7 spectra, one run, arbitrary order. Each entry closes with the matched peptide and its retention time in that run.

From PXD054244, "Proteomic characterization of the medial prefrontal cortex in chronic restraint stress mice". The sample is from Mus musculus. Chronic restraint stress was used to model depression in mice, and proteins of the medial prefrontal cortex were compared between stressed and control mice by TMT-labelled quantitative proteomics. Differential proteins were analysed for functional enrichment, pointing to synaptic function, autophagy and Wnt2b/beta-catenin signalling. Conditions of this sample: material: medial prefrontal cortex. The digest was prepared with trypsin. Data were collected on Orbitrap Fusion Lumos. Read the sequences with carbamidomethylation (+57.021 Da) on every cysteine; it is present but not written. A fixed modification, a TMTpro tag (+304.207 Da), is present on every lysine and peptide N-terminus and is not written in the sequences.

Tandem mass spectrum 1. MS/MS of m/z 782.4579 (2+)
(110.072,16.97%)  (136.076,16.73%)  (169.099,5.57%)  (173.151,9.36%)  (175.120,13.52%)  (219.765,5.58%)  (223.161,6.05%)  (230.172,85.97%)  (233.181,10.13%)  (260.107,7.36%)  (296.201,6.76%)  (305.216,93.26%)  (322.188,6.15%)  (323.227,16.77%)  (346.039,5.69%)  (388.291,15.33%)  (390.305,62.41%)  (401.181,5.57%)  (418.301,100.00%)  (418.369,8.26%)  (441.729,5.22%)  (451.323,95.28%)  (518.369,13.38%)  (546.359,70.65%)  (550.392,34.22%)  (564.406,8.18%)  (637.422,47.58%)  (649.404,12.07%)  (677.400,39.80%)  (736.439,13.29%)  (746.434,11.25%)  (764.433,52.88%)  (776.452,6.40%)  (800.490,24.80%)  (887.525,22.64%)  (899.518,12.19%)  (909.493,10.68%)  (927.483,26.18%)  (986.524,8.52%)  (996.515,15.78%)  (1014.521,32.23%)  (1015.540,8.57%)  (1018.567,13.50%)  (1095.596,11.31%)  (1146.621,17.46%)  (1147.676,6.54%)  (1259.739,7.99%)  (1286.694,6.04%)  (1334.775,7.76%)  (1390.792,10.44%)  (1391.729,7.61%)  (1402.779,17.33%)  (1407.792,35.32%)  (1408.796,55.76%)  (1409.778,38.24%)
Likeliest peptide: IQMSYSVK (confidence 99%)
Labelled peaks:
(110.072,16.97%)(?)  (136.076,16.73%)(Imm-Y)  (169.099,5.57%)(?)  (173.151,9.36%)(?)  (175.120,13.52%)(?)  (219.765,5.58%)(?)  (223.161,6.05%)(?)  (230.172,85.97%)(?)  (233.181,10.13%)(?)  (260.107,7.36%)(int. QM)  (296.201,6.76%)(?)  (305.216,93.26%)(tag ion)  (322.188,6.15%)(?)  (323.227,16.77%)(?)  (346.039,5.69%)(?)  (388.291,15.33%)(?)  (390.305,62.41%)(a1)  (401.181,5.57%)(?)  (418.301,100.00%)(b1)  (418.369,8.26%)(?)  (441.729,5.22%)(?)  (451.323,95.28%)(y1)  (518.369,13.38%)(a2)  (546.359,70.65%)(b2)  (550.392,34.22%)(y2)  (564.406,8.18%)(?)  (637.422,47.58%)(y3)  (649.404,12.07%)(a3)  (677.400,39.80%)(b3)  (736.439,13.29%)(a4)  (746.434,11.25%)(?)  (764.433,52.88%)(b4)  (776.452,6.40%)(?)  (800.490,24.80%)(y4)  (887.525,22.64%)(y5)  (899.518,12.19%)(?)  (909.493,10.68%)(b5-H2O)  (927.483,26.18%)(?)  (986.524,8.52%)(?)  (996.515,15.78%)(b6-H2O)  (1014.521,32.23%)(b6)  (1015.540,8.57%)(?)  (1018.567,13.50%)(y6)  (1095.596,11.31%)(b7-H2O)  (1146.621,17.46%)(y7)  (1147.676,6.54%)(?)  (1259.739,7.99%)(?)  (1286.694,6.04%)(?)  (1334.775,7.76%)(?)  (1390.792,10.44%)(?)  (1391.729,7.61%)(?)  (1402.779,17.33%)(?)  (1407.792,35.32%)(?)  (1408.796,55.76%)(?)  (1409.778,38.24%)(?)
tR = 37.0 min

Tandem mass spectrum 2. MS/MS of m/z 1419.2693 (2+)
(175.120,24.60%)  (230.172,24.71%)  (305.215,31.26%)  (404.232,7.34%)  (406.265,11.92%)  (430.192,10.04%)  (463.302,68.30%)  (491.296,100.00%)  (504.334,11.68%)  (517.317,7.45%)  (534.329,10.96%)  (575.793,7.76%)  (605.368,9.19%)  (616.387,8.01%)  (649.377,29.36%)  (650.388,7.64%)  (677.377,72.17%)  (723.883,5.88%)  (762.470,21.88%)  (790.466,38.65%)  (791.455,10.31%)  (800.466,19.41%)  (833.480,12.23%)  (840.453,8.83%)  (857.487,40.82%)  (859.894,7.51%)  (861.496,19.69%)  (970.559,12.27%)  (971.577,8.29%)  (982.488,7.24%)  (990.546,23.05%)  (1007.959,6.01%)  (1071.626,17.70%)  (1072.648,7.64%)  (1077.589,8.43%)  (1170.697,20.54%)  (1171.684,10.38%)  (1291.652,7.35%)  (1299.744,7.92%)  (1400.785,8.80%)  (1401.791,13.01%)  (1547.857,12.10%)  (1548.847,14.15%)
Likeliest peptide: WWIAESNVFTEVTIGPSVLSAAR (confidence 99%)
Labelled peaks:
(175.120,24.60%)(y1)  (230.172,24.71%)(?)  (305.215,31.26%)(tag ion)  (404.232,7.34%)(y4)  (406.265,11.92%)(?)  (430.192,10.04%)(?)  (463.302,68.30%)(a1)  (491.296,100.00%)(b1)  (504.334,11.68%)(?)  (517.317,7.45%)(y5)  (534.329,10.96%)(?)  (575.793,7.76%)(?)  (605.368,9.19%)(?)  (616.387,8.01%)(y6)  (649.377,29.36%)(a2)  (650.388,7.64%)(?)  (677.377,72.17%)(b2)  (723.883,5.88%)(?)  (762.470,21.88%)(a3)  (790.466,38.65%)(b3)  (791.455,10.31%)(?)  (800.466,19.41%)(y8)  (833.480,12.23%)(?)  (840.453,8.83%)(y9-NH3)  (857.487,40.82%)(y9)  (859.894,7.51%)(?)  (861.496,19.69%)(b4)  (970.559,12.27%)(y10)  (971.577,8.29%)(?)  (982.488,7.24%)(?)  (990.546,23.05%)(b5)  (1007.959,6.01%)(?)  (1071.626,17.70%)(y11)  (1072.648,7.64%)(?)  (1077.589,8.43%)(b6)  (1170.697,20.54%)(y12)  (1171.684,10.38%)(?)  (1291.652,7.35%)(?)  (1299.744,7.92%)(y13)  (1400.785,8.80%)(y14)  (1401.791,13.01%)(y14 iso1)  (1547.857,12.10%)(y15)  (1548.847,14.15%)(?)
tR = 59.9 min

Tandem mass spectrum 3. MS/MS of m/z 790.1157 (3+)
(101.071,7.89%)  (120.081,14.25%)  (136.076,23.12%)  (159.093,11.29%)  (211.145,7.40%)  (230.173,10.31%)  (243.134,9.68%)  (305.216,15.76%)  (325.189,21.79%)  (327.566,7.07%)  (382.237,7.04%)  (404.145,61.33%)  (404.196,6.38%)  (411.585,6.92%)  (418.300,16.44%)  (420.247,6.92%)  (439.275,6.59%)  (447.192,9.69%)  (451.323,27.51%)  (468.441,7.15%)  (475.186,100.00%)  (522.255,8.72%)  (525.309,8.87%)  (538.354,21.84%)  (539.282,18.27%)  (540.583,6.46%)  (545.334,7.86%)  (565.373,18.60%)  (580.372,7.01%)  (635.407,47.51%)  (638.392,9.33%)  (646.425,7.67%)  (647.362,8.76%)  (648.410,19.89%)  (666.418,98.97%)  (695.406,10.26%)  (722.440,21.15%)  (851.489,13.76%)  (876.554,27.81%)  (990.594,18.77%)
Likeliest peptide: LFTPLNVDAIEESPSK (confidence 99%)
Labelled peaks:
(101.071,7.89%)(?)  (120.081,14.25%)(Imm-F)  (136.076,23.12%)(?)  (159.093,11.29%)(?)  (211.145,7.40%)(int. PL)  (230.173,10.31%)(?)  (243.134,9.68%)(int. IE)  (305.216,15.76%)(tag ion)  (325.189,21.79%)(int. PLN)  (327.566,7.07%)(?)  (382.237,7.04%)(?)  (404.145,61.33%)(?)  (404.196,6.38%)(?)  (411.585,6.92%)(?)  (418.300,16.44%)(b1)  (420.247,6.92%)(?)  (439.275,6.59%)(?)  (447.192,9.69%)(?)  (451.323,27.51%)(y1)  (468.441,7.15%)(?)  (475.186,100.00%)(?)  (522.255,8.72%)(?)  (525.309,8.87%)(?)  (538.354,21.84%)(y2)  (539.282,18.27%)(int. PLNVD)  (540.583,6.46%)(?)  (545.334,7.86%)(?)  (565.373,18.60%)(b2)  (580.372,7.01%)(?)  (635.407,47.51%)(y3)  (638.392,9.33%)(?)  (646.425,7.67%)(?)  (647.362,8.76%)(?)  (648.410,19.89%)(b3-H2O)  (666.418,98.97%)(b3)  (695.406,10.26%)(?)  (722.440,21.15%)(y4)  (851.489,13.76%)(y5)  (876.554,27.81%)(b5)  (990.594,18.77%)(b6)
tR = 52.9 min

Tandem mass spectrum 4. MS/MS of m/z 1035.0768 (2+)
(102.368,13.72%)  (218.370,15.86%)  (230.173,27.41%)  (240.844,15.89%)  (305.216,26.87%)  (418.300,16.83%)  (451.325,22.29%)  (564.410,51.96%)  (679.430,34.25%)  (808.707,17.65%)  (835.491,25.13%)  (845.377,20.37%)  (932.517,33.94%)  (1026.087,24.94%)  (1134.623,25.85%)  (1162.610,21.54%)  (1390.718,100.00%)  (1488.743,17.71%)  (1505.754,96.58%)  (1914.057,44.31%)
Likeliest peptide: LQDRDTEIDDLK (confidence 99%)
Labelled peaks:
(102.368,13.72%)(?)  (218.370,15.86%)(?)  (230.173,27.41%)(?)  (240.844,15.89%)(?)  (305.216,26.87%)(tag ion)  (418.300,16.83%)(b1)  (451.325,22.29%)(y1)  (564.410,51.96%)(y2)  (679.430,34.25%)(y3)  (808.707,17.65%)(?)  (835.491,25.13%)(?)  (845.377,20.37%)(?)  (932.517,33.94%)(b5)  (1026.087,24.94%)(precursor-H2O²⁺)  (1134.623,25.85%)(?)  (1162.610,21.54%)(b7)  (1390.718,100.00%)(b9)  (1488.743,17.71%)(b10-NH3)  (1505.754,96.58%)(b10)  (1914.057,44.31%)(?)
tR = 34.0 min

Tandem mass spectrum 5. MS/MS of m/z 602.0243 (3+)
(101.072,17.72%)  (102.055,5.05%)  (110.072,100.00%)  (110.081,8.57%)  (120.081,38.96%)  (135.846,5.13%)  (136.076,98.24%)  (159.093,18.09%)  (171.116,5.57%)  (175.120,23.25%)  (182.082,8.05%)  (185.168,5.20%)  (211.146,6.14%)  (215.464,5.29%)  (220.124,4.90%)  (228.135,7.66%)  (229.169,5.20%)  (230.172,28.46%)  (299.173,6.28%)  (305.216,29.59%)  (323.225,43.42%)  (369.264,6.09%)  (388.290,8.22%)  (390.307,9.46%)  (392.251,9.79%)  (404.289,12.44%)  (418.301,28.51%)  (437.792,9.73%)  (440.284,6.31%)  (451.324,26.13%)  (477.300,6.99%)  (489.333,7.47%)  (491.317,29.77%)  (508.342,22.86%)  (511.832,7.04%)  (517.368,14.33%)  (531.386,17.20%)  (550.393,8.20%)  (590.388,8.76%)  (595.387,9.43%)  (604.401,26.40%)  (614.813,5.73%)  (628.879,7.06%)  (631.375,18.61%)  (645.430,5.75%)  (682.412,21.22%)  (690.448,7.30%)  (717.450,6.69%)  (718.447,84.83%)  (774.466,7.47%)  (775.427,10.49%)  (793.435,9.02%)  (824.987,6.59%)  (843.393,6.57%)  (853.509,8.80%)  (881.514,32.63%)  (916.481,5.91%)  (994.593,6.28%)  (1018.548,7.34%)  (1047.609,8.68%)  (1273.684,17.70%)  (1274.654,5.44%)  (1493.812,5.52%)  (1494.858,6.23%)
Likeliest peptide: SVLNYLQSSGK (confidence 99%)
Labelled peaks:
(101.072,17.72%)(Imm-Q)  (102.055,5.05%)(?)  (110.072,100.00%)(?)  (110.081,8.57%)(?)  (120.081,38.96%)(?)  (135.846,5.13%)(?)  (136.076,98.24%)(Imm-Y)  (159.093,18.09%)(?)  (171.116,5.57%)(?)  (175.120,23.25%)(?)  (182.082,8.05%)(?)  (185.168,5.20%)(?)  (211.146,6.14%)(?)  (215.464,5.29%)(?)  (220.124,4.90%)(?)  (228.135,7.66%)(?)  (229.169,5.20%)(?)  (230.172,28.46%)(?)  (299.173,6.28%)(?)  (305.216,29.59%)(tag ion)  (323.225,43.42%)(?)  (369.264,6.09%)(?)  (388.290,8.22%)(?)  (390.307,9.46%)(?)  (392.251,9.79%)(b1)  (404.289,12.44%)(?)  (418.301,28.51%)(?)  (437.792,9.73%)(?)  (440.284,6.31%)(?)  (451.324,26.13%)(y1)  (477.300,6.99%)(?)  (489.333,7.47%)(?)  (491.317,29.77%)(b2)  (508.342,22.86%)(y2)  (511.832,7.04%)(?)  (517.368,14.33%)(?)  (531.386,17.20%)(?)  (550.393,8.20%)(?)  (590.388,8.76%)(?)  (595.387,9.43%)(y3)  (604.401,26.40%)(b3)  (614.813,5.73%)(?)  (628.879,7.06%)(?)  (631.375,18.61%)(?)  (645.430,5.75%)(?)  (682.412,21.22%)(y4)  (690.448,7.30%)(a4)  (717.450,6.69%)(?)  (718.447,84.83%)(b4)  (774.466,7.47%)(?)  (775.427,10.49%)(?)  (793.435,9.02%)(y5-NH3)  (824.987,6.59%)(?)  (843.393,6.57%)(?)  (853.509,8.80%)(?)  (881.514,32.63%)(b5)  (916.481,5.91%)(?)  (994.593,6.28%)(b6)  (1018.548,7.34%)(?)  (1047.609,8.68%)(?)  (1273.684,17.70%)(?)  (1274.654,5.44%)(?)  (1493.812,5.52%)(?)  (1494.858,6.23%)(?)
tR = 45.0 min

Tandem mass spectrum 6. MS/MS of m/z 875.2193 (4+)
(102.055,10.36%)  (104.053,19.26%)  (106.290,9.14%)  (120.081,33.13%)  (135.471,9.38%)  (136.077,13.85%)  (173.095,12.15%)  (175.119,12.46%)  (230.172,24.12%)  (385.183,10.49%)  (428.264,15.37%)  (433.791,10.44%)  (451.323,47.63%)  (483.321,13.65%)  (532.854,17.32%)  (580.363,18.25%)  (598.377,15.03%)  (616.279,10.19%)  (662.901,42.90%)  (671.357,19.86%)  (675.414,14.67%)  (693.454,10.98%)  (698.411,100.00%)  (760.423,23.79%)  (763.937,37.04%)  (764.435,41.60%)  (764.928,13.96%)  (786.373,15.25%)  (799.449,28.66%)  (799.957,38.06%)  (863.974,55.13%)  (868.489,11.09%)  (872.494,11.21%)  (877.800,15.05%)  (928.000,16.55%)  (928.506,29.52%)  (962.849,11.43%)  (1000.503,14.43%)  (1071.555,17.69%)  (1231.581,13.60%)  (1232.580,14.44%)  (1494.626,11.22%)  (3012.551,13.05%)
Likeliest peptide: KEVVMEAMAEQIVTVCATLDENPGVR (confidence 99%)
Labelled peaks:
(102.055,10.36%)(Imm-E)  (104.053,19.26%)(Imm-M)  (106.290,9.14%)(?)  (120.081,33.13%)(?)  (135.471,9.38%)(?)  (136.077,13.85%)(?)  (173.095,12.15%)(int. AT)  (175.119,12.46%)(y1)  (230.172,24.12%)(?)  (385.183,10.49%)(y7-NH3²⁺)  (428.264,15.37%)(y4)  (433.791,10.44%)(b2²⁺)  (451.323,47.63%)(?)  (483.321,13.65%)(b3²⁺)  (532.854,17.32%)(b4²⁺)  (580.363,18.25%)(?)  (598.377,15.03%)(b5²⁺)  (616.279,10.19%)(y11²⁺)  (662.901,42.90%)(b6²⁺)  (671.357,19.86%)(y6)  (675.414,14.67%)(?)  (693.454,10.98%)(?)  (698.411,100.00%)(b7²⁺)  (760.423,23.79%)(?)  (763.937,37.04%)(b8²⁺)  (764.435,41.60%)(b8²⁺ iso1)  (764.928,13.96%)(?)  (786.373,15.25%)(y7)  (799.449,28.66%)(b9²⁺)  (799.957,38.06%)(b9²⁺ iso1)  (863.974,55.13%)(b10²⁺)  (868.489,11.09%)(?)  (872.494,11.21%)(?)  (877.800,15.05%)(?)  (928.000,16.55%)(b11²⁺)  (928.506,29.52%)(b11²⁺ iso1)  (962.849,11.43%)(?)  (1000.503,14.43%)(y9)  (1071.555,17.69%)(y10)  (1231.581,13.60%)(y11)  (1232.580,14.44%)(y11 iso1)  (1494.626,11.22%)(?)  (3012.551,13.05%)(?)
tR = 58.6 min

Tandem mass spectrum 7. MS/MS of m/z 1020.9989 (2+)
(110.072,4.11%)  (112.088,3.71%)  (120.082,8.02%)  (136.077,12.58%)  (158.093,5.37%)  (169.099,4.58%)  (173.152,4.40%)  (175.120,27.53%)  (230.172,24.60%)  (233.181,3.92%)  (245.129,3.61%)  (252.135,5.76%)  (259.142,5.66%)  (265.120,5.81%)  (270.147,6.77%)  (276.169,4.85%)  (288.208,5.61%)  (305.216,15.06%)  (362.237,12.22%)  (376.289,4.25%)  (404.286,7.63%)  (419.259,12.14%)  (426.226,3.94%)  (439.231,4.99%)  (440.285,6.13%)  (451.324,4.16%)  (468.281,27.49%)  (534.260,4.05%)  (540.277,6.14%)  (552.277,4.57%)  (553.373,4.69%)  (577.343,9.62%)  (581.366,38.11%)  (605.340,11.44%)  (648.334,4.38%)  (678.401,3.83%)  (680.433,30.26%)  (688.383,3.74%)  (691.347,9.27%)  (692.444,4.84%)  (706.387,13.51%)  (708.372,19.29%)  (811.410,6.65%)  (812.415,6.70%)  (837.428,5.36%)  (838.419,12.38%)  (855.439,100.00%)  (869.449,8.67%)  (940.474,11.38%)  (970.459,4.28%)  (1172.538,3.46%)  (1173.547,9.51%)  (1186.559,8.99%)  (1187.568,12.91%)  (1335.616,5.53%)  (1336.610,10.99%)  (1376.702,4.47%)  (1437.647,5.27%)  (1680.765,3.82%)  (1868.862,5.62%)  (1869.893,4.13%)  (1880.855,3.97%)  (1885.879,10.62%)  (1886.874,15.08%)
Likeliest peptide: GGWTYAMDFPATYTR (confidence 99%)
Labelled peaks:
(110.072,4.11%)(?)  (112.088,3.71%)(Imm-R-NH3)  (120.082,8.02%)(Imm-F)  (136.077,12.58%)(Imm-Y)  (158.093,5.37%)(y1-NH3)  (169.099,4.58%)(int. PA)  (173.152,4.40%)(?)  (175.120,27.53%)(y1)  (230.172,24.60%)(?)  (233.181,3.92%)(?)  (245.129,3.61%)(int. FP)  (252.135,5.76%)(int. PAT-H2O)  (259.142,5.66%)(y2-NH3)  (265.120,5.81%)(int. TY)  (270.147,6.77%)(int. PAT)  (276.169,4.85%)(y2)  (288.208,5.61%)(?)  (305.216,15.06%)(tag ion)  (362.237,12.22%)(b1)  (376.289,4.25%)(?)  (404.286,7.63%)(?)  (419.259,12.14%)(b2)  (426.226,3.94%)(?)  (439.231,4.99%)(y3)  (440.285,6.13%)(?)  (451.324,4.16%)(?)  (468.281,27.49%)(?)  (534.260,4.05%)(int. PATYT)  (540.277,6.14%)(y4)  (552.277,4.57%)(?)  (553.373,4.69%)(?)  (577.343,9.62%)(a3)  (581.366,38.11%)(?)  (605.340,11.44%)(b3)  (648.334,4.38%)(?)  (678.401,3.83%)(?)  (680.433,30.26%)(?)  (688.383,3.74%)(b4-H2O)  (691.347,9.27%)(y6-NH3)  (692.444,4.84%)(?)  (706.387,13.51%)(b4)  (708.372,19.29%)(y6)  (811.410,6.65%)(?)  (812.415,6.70%)(?)  (837.428,5.36%)(y7-H2O)  (838.419,12.38%)(y7-NH3)  (855.439,100.00%)(y7)  (869.449,8.67%)(b5)  (940.474,11.38%)(?)  (970.459,4.28%)(y8)  (1172.538,3.46%)(y10)  (1173.547,9.51%)(?)  (1186.559,8.99%)(b8)  (1187.568,12.91%)(b8 iso1)  (1335.616,5.53%)(y11)  (1336.610,10.99%)(?)  (1376.702,4.47%)(?)  (1437.647,5.27%)(?)  (1680.765,3.82%)(?)  (1868.862,5.62%)(?)  (1869.893,4.13%)(?)  (1880.855,3.97%)(?)  (1885.879,10.62%)(?)  (1886.874,15.08%)(?)
tR = 50.0 min